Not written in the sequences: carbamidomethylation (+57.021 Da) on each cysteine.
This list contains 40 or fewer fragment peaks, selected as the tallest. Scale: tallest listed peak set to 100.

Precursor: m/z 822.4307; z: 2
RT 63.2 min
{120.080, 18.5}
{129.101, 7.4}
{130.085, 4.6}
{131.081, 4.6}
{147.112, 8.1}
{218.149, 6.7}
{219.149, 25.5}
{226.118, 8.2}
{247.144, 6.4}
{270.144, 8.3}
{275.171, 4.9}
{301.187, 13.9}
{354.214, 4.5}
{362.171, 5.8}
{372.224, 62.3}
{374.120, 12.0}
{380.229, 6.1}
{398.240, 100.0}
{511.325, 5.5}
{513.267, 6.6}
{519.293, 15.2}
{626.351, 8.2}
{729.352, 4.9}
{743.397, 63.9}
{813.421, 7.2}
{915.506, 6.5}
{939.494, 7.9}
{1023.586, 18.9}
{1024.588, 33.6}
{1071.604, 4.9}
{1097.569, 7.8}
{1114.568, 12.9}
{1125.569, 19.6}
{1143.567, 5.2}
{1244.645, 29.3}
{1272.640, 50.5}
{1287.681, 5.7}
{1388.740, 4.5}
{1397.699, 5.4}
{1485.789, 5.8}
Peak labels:
y13++	743.397
y4+	372.224
b11+	1272.640
a11+	1244.645
b10+	1125.569
imm. F	120.080
y5+	519.293
int. APT	270.144
int. PGA	226.118
y1+	147.112
b9+	939.494
a10+	1097.569
y1-H2O+	129.101
precursor-H2O++	813.421
y2+	218.149
y8+	915.506
y13+	1485.789
y11+	1287.681
y9+	1071.604
y3+	275.171
b7+	729.352
y1-NH3+	130.085
a2+	131.081
y4-H2O+	354.214
y12+	1388.740
Possible peptides: {"SAPTTDRPLWFPGAK": "99%"}
Modifications: none
Bonds covered: 11 of 14
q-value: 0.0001
Neutral mass: 1642.847 Da
Order taken from the database: S1-A2, T5-D6, P8-L9

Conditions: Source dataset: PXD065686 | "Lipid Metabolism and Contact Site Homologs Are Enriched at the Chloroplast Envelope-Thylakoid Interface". The biological source of the sample is Lathyrus oleraceus. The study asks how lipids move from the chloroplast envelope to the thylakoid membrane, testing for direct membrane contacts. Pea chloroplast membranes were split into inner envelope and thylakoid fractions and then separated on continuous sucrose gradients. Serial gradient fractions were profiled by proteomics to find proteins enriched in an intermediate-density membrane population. Sample conditions: material: chloroplast membrane fraction; extract: sucrose gradient membrane fraction, in-gel tryptic digest. Cleaved with trypsin. Acquisition was done on Orbitrap Eclipse.